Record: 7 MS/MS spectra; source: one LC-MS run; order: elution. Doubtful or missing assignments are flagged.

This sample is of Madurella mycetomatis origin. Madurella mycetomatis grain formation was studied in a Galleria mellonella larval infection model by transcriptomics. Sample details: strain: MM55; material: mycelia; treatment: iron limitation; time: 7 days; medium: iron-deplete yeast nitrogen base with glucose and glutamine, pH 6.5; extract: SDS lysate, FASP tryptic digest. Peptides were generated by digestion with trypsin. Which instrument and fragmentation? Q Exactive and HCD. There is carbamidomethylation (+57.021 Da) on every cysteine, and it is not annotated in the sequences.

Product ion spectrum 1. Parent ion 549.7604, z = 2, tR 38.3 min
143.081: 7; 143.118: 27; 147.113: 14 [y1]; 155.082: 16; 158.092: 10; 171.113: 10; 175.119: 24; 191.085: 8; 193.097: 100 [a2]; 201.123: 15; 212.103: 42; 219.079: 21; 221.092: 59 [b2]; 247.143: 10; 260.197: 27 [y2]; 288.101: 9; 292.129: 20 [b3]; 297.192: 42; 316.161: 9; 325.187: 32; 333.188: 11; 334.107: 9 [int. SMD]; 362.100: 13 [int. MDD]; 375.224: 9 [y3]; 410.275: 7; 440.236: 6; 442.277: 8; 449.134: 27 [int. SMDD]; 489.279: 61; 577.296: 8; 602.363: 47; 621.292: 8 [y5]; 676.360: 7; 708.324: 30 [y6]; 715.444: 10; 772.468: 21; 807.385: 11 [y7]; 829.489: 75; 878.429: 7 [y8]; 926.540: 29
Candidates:
- GYAVSMDDLK [99%]
Share of listed intensity explained: 37% | Protein's organism: Madurella mycetomatis | Residues whose order the peaks leave open: G1-Y2, M6-D7

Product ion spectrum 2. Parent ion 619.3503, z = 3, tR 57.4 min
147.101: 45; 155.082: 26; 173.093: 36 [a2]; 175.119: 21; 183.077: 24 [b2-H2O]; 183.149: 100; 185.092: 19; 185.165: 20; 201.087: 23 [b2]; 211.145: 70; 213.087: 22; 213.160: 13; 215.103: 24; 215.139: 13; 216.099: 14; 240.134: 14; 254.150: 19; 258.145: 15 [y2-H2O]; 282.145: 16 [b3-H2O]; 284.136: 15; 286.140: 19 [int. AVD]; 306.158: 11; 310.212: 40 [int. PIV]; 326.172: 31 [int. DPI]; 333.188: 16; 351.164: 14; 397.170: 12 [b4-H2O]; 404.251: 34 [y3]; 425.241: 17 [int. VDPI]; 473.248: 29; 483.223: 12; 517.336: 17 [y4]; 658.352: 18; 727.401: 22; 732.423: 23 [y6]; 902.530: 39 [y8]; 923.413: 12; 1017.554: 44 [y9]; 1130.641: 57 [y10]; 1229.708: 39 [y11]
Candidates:
- EAVDPIVIDGINTLKEK picked at isotope +2 [99%]
Share of listed intensity explained: 46% | Protein's organism: Madurella mycetomatis | Residues whose order the peaks leave open: E1-A2, V3-I6, G10-I11, N12-T13, K15-K17

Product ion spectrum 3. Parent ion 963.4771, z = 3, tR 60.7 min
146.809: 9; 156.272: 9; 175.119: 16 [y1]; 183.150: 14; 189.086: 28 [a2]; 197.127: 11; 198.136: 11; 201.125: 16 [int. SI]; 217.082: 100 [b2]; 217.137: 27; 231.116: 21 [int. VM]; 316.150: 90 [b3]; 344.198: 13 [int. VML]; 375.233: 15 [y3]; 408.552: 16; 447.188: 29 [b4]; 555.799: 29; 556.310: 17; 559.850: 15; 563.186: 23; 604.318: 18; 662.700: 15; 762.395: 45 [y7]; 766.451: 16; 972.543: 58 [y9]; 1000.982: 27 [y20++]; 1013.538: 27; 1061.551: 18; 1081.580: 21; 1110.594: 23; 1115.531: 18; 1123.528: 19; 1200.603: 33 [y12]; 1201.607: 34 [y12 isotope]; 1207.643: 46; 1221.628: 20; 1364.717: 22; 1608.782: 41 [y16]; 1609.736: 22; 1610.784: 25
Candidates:
- SEVMLVVEPGTHGSTYGGNPLGCAVSIR picked at isotope +1 [90%]
Share of listed intensity explained: 54% | Protein's organism: Madurella mycetomatis | Residues whose order the peaks leave open: S1-E2, L5-E8, P9-H12, G13-Y16, G17-N19, P20-L21, G22-V25, S26-I27

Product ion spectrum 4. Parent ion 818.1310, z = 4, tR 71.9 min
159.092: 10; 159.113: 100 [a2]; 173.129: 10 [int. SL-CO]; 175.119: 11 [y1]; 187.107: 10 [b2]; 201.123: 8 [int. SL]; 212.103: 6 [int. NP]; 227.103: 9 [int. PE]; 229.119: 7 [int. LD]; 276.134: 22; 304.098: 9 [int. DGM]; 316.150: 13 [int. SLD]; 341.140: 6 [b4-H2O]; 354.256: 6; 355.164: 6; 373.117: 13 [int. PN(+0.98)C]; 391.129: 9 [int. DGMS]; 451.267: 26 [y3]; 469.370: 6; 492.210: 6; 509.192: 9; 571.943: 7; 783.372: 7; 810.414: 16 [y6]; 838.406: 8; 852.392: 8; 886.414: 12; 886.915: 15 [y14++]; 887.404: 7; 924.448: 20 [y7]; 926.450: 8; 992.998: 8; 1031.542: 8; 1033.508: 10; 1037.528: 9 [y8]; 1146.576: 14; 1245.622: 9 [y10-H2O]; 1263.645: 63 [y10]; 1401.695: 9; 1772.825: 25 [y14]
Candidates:
- SVDGMSLDAITDKYPN(+0.98)CHPEINPFDLYR picked at isotope +1 [45%]
- SVDGMSLDAITDKYPNCHPEINPFDLYR picked at isotope +2 [45%]
A deamidated peptide is hard to tell from a heavier isotope of the unmodified one.
Protein's organism: Madurella mycetomatis

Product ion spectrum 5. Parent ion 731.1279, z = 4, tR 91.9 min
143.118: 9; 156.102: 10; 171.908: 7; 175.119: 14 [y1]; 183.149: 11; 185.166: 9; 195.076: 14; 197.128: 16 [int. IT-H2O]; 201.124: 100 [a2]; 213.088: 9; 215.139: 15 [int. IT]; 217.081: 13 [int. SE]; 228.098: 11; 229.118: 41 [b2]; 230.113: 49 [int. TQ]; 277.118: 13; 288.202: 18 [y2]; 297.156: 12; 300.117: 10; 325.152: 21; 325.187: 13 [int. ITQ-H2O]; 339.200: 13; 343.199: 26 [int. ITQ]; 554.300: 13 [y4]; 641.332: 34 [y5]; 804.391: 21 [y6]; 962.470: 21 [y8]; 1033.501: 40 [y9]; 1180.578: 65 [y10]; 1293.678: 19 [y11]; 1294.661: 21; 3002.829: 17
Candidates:
- DIITQIVTSEIN(+0.98)GDKIFASAYSHELR [85%]
- DIITQ(+0.98)IVTSEINGDKIFASAYSHELR [5%]
Share of listed intensity explained: 74% | Protein's organism: Madurella mycetomatis | Residues whose order the peaks leave open: D1-I2, I3-K15, S19-A20, H23-E24

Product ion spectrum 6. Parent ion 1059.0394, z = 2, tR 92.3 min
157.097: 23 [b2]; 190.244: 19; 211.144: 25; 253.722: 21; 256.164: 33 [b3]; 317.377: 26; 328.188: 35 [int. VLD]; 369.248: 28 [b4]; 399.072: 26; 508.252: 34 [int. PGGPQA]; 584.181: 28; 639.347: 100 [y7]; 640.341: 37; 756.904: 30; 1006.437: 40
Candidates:
- GVVLDLTNWLDDHPGGPQAL [60%]

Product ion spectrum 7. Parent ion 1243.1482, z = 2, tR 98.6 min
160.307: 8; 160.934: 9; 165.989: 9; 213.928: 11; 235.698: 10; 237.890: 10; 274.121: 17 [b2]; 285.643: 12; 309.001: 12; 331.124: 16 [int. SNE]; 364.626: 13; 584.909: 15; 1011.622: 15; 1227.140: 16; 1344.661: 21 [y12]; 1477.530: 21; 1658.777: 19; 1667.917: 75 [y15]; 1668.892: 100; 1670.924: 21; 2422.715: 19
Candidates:
- ICLSNEVPLLVEYSLAGSSYLR picked at isotope +2 [60%]